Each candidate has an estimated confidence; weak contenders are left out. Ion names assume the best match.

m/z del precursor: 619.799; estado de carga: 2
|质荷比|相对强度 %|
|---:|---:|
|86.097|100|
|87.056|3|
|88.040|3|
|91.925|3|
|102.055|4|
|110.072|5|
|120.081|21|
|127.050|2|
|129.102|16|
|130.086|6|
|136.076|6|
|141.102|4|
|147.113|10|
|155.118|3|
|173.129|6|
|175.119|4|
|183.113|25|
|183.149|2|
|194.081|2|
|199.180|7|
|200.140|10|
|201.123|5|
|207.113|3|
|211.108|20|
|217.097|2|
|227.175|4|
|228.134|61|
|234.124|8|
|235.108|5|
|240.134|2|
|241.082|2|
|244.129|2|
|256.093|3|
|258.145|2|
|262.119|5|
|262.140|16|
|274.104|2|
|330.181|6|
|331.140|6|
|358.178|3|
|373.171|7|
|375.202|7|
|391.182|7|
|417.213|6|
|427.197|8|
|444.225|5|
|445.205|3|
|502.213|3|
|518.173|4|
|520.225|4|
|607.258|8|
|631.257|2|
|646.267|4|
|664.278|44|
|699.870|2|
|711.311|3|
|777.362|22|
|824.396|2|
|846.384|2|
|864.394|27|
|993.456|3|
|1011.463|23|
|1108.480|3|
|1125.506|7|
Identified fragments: 147.113 -> y1 +K | 262.140 -> y2 +D | 391.182 -> y3 +E | 520.225 -> y4 +E | 607.258 -> y5 +S | 664.278 -> y6 +G | 777.362 -> y7 +I | 864.394 -> y8 +S | 1011.463 -> y9 +F | 1125.506 -> y10 +N | 228.134 -> b2 +LN | 375.202 -> b3 +F | 129.102 -> y1-18 | 130.086 -> y1-17 | 244.129 -> y2-18 | 373.171 -> y3-18 | 502.213 -> y4-18 | 646.267 -> y6-18 | 846.384 -> y8-18 | 993.456 -> y9-18 | 1108.480 -> y10-17 | 211.108 -> b2-17 | 358.178 -> b3-17 | 444.225 -> b4-18 | 445.205 -> b4-17 | 200.140 -> a2 | 173.129 -> int SI-28 | 183.113 -> int SI-18 | 201.123 -> int SI | 207.113 -> int FS-28 | 217.097 -> int FS-18 | 234.124 -> int NF-28 | 235.108 -> int FS | 240.134 -> int SIG-18 | 256.093 -> int GSE-18 | 258.145 -> int SIG | 262.119 -> int NF | 274.104 -> int GSE | 86.097 -> imm. L/I | 87.056 -> imm. N | 88.040 -> imm. D | 102.055 -> imm. E | 120.081 -> imm. F
Best hit: LNFSIGSEEDK
Posterior probability: 0.99
Mods: none
Formula: C53H83N13O21
Monoisotopic mass: 1237.5826 Da
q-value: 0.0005
From protein: Zinc-ribbon domain-containing protein (Cthe_2090, A3DH68)
Species: Acetivibrio thermocellus
Order not fixed by the main ion series: none

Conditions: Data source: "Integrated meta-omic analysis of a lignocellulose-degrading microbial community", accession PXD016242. The sample: organism: SEM1b microbial consortium (Ruminiclostridium thermocellum, Coprothermobacter proteolyticus, Methanothermobacter thermautotrophicus and others); material: cells from culture; medium: spruce cellulose medium; time: 13 h. The proteins underwent trypsin digestion. Instrument = Q Exactive; fragmentation = HCD.